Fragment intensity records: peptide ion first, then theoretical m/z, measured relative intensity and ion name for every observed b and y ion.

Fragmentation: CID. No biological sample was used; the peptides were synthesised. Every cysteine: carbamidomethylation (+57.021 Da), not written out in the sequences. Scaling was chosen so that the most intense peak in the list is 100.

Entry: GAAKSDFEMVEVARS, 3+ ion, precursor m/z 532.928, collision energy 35
167.098[1%] = y3++; 200.103[1%] = b3; 208.119[1%] = b5++; 216.632[1%] = y4++; 262.151[11%] = y2; 281.153[2%] = y5++; 328.198[4%] = b4; 330.687[8%] = y6++;
333.188[24%] = y3; 339.166[1%] = b7++; 396.208[7%] = y7++; 403.688[5%] = b8++; 415.230[1%] = b5; 432.257[28%] = y4; 460.729[2%] = y8++; 469.208[27%] = b9++;
518.742[37%] = b10++; 561.299[45%] = y5; 583.263[33%] = b11++; 632.798[26%] = b12++; 635.293[1%] = y11++; 660.367[10%] = y6; 668.316[32%] = b13++; 677.325[3%] = b7;
699.340[1%] = y12++; 734.859[1%] = y13++; 746.367[100%] = b14++; 770.377[1%] = y14++; 791.408[3%] = y7; 806.368[13%] = b8; 920.451[1%] = y8; 937.408[20%] = b9;
1036.477[3%] = b10; 1067.519[1%] = y9; 1165.519[2%] = b11; 1264.588[1%] = b12

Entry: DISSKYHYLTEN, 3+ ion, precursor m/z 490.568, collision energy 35
229.118[25%] = b2; 262.103[2%] = y2; 266.142[1%] = b5++; 316.150[3%] = b3; 347.674[1%] = b6++; 363.151[3%] = y3; 388.682[1%] = y6++; 403.182[2%] = b4;
416.203[1%] = b7++; 470.214[13%] = y7++; 476.235[3%] = y4; 497.735[1%] = b8++; 531.277[1%] = b5; 534.261[2%] = y8++; 554.277[10%] = b9++; 621.293[100%] = y10++;
639.298[1%] = y5; 677.836[1%] = y11++; 694.341[1%] = b6; 776.357[1%] = y6; 831.400[1%] = b7; 939.421[1%] = y7; 994.463[1%] = b8; 1107.547[1%] = b9;
1154.548[1%] = y9; 1208.595[1%] = b10

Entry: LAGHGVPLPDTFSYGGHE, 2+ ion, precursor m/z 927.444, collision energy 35
285.119[1%] = y2; 342.141[1%] = y3; 379.209[3%] = b4; 399.162[3%] = y4; 421.748[1%] = b9++; 436.230[4%] = b5; 479.261[1%] = b10++; 535.299[48%] = b6;
555.230[1%] = y10++; 562.226[3%] = y5; 603.319[1%] = b12++; 611.772[1%] = y11++; 632.352[1%] = b7; 646.835[1%] = b13++; 649.258[5%] = y6; 660.299[1%] = y12++;
709.833[1%] = y13++; 728.367[1%] = b14++; 738.344[1%] = y14++; 745.436[16%] = b8; 785.388[1%] = b16++; 796.326[3%] = y7; 806.873[5%] = y15++; 835.384[6%] = y16++;
842.488[2%] = b9; 853.918[8%] = b17++; 870.902[2%] = y17++; 897.374[10%] = y8; 957.515[5%] = b10; 1012.401[1%] = y9; 1058.563[1%] = b11; 1109.453[26%] = y10;
1205.631[4%] = b12; 1222.537[2%] = y11; 1292.663[2%] = b13; 1319.590[100%] = y12; 1418.659[3%] = y13; 1455.727[3%] = b14; 1475.680[8%] = y14; 1512.748[2%] = b15;
1569.770[3%] = b16; 1669.760[1%] = y16

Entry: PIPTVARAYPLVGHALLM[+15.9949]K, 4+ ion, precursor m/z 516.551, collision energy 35
147.113[1%] = y1; 211.144[100%] = b2; 243.476[1%] = y6+++; 262.483[1%] = y7+++; 294.148[2%] = y2; 295.506[1%] = y8+++; 296.180[1%] = y5++; 308.197[1%] = b3;
333.200[1%] = y9+++; 364.710[11%] = y6++; 368.229[1%] = b7++; 393.221[11%] = y7++; 407.232[4%] = y3; 409.245[1%] = b4; 442.755[5%] = y8++; 443.585[5%] = y12+++;
485.279[15%] = b9++; 499.297[12%] = y9++; 508.313[9%] = b5; 520.316[2%] = y4; 533.806[4%] = b10++; 547.823[8%] = y10++; 552.320[3%] = y15+++; 552.991[4%] = b16+++;
579.350[1%] = b6; 586.003[9%] = y16+++; 590.348[7%] = b11++; 590.686[7%] = b17+++; 591.353[20%] = y5; 629.355[1%] = y11++; 639.698[4%] = b18+++; 639.882[4%] = b12++;
656.048[34%] = y18+++; 664.873[6%] = y12++; 668.393[10%] = b13++; 728.412[4%] = y6; 735.451[1%] = b7; 742.924[1%] = y13++; 772.441[1%] = b15++; 778.443[2%] = y14++;
785.434[10%] = y7; 806.488[1%] = b8; 878.501[1%] = y16++; 884.502[4%] = y8; 885.525[2%] = b17++; 969.552[5%] = b9; 997.586[1%] = y9; 1094.639[1%] = y10;
1179.688[1%] = b11

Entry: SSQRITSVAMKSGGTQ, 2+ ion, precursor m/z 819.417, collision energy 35
248.124[2%] = y2; 303.130[4%] = b3; 305.146[1%] = y3; 362.167[1%] = y4; 390.189[2%] = y8++; 430.235[3%] = b8++; 449.199[19%] = y5; 459.231[12%] = b4;
465.754[3%] = b9++; 483.240[1%] = y10++; 531.274[15%] = b10++; 572.315[20%] = b5; 577.294[49%] = y6; 590.306[2%] = y12++; 595.322[2%] = b11++; 638.838[37%] = b12++;
667.348[8%] = b13++; 668.356[5%] = y13++; 673.363[40%] = b6; 708.334[30%] = y7; 732.385[21%] = y14++; 746.383[32%] = b15++; 760.395[20%] = b7; 775.901[4%] = y15++;
779.372[59%] = y8; 859.463[97%] = b8; 878.440[8%] = y9; 930.500[72%] = b9; 965.472[15%] = y10; 1061.541[100%] = b10; 1066.520[11%] = y11; 1179.604[4%] = y12;
1189.636[96%] = b11; 1276.668[8%] = b12; 1333.689[5%] = b13; 1335.705[1%] = y13; 1390.711[4%] = b14; 1491.758[1%] = b15

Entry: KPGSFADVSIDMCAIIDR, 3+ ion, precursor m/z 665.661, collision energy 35
202.119[1%] = y3++; 226.155[3%] = b2; 259.142[4%] = b5++; 283.176[1%] = b3; 290.146[23%] = y2; 294.179[7%] = y5++; 352.174[3%] = b7++; 370.208[4%] = b4;
401.708[8%] = b8++; 403.230[76%] = y3; 439.715[12%] = y7++; 445.224[8%] = b9++; 497.228[15%] = y8++; 501.766[17%] = b10++; 516.314[65%] = y4; 517.277[19%] = b5;
553.770[35%] = y9++; 559.280[46%] = b11++; 587.351[70%] = y5; 588.314[62%] = b6; 597.286[25%] = y10++; 624.800[100%] = b12++; 646.820[44%] = y11++; 703.341[14%] = b7;
704.815[19%] = b13++; 740.334[31%] = b14++; 747.382[41%] = y6; 802.409[27%] = b8; 813.387[9%] = y14++; 856.903[34%] = y15++; 878.422[15%] = y7; 885.413[22%] = y16++;
889.441[39%] = b9; 910.932[52%] = b17++; 933.940[17%] = y17++; 993.449[29%] = y8; 1002.525[17%] = b10; 1106.533[3%] = y9; 1117.552[8%] = b11; 1193.565[3%] = y10;
1248.593[3%] = b12

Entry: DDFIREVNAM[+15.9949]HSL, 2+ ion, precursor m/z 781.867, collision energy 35
219.134[1%] = y2; 231.061[1%] = b2; 344.658[1%] = y6++; 356.193[12%] = y3; 378.130[3%] = b3; 394.192[1%] = y7++; 438.217[1%] = b7++; 491.214[1%] = b4;
495.238[2%] = b8++; 503.228[7%] = y4; 530.757[2%] = b9++; 574.265[9%] = y5; 593.306[5%] = y10++; 604.274[2%] = b10++; 647.315[8%] = b5; 666.840[58%] = y11++;
672.804[44%] = b11++; 688.308[14%] = y6; 716.320[100%] = b12++; 724.354[44%] = y12++; 776.357[2%] = b6; 787.377[1%] = y7; 875.426[20%] = b7; 916.419[3%] = y8;
989.469[15%] = b8; 1060.506[19%] = b9; 1072.520[5%] = y9; 1185.604[1%] = y10; 1207.541[30%] = b10; 1332.673[1%] = y11; 1344.600[1%] = b11